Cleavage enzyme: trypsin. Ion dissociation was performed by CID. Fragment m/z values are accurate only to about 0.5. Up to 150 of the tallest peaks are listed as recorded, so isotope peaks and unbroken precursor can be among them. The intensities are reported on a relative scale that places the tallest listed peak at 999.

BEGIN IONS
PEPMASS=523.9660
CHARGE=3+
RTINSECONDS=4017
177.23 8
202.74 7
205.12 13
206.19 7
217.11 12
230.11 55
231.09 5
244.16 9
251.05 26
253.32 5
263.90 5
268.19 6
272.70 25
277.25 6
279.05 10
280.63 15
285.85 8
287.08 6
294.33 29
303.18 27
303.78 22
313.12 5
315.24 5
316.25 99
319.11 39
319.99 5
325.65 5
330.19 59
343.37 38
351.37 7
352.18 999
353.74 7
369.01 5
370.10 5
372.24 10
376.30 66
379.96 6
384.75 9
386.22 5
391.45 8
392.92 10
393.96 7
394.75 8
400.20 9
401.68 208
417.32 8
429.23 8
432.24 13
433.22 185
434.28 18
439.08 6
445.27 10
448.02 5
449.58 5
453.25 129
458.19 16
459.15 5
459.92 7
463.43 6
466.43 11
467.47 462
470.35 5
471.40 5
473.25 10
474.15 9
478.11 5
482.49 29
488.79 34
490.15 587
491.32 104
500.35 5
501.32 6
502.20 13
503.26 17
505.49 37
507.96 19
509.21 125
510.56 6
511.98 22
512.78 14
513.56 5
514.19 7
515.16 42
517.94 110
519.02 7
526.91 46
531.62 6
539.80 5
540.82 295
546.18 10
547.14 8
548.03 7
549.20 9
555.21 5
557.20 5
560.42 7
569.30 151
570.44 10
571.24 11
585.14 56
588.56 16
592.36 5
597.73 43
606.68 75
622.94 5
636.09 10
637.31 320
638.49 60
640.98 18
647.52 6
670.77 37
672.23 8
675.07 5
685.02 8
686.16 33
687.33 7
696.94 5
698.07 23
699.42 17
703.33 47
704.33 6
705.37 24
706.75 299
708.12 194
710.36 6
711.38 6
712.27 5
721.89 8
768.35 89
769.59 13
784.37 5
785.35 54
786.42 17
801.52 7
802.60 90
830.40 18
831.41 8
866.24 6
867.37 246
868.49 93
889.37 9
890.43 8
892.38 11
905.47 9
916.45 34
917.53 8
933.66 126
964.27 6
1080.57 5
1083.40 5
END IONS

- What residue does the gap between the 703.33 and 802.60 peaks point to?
  The peaks are 99.27 apart, matching valine (V) with residue mass 99.07.

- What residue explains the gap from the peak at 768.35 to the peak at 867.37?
  The gap equals 99.02 and corresponds to valine (V), which has a residue mass of 99.07.

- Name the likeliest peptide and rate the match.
  (tmt)-RTTDVMFGGK(tmt)
Confidence: 99%
Lower-ranked matches: none

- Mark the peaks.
  * 319.11 = y4²⁺
* 352.18 = b4²⁺
* 376.30 = y1
* 401.68 = b5²⁺
* 433.22 = y2
* 434.28 = y2 isotope
* 467.47 = b6²⁺
* 490.15 = y3
* 491.32 = y3 isotope
* 517.94 = precursor-H2O³⁺
* 540.82 = b7²⁺
* 569.30 = b8²⁺
* 597.73 = b9²⁺
* 637.31 = y4
* 638.49 = y4 isotope
* 703.33 = b4
* 704.33 = b4 isotope
* 768.35 = y5
* 785.35 = b5-NH3
* 786.42 = b5-NH3 isotope
* 802.60 = b5
* 867.37 = y6
* 868.49 = y6 isotope
* 916.45 = b6-NH3
* 917.53 = b6-NH3 isotope
* 933.66 = b6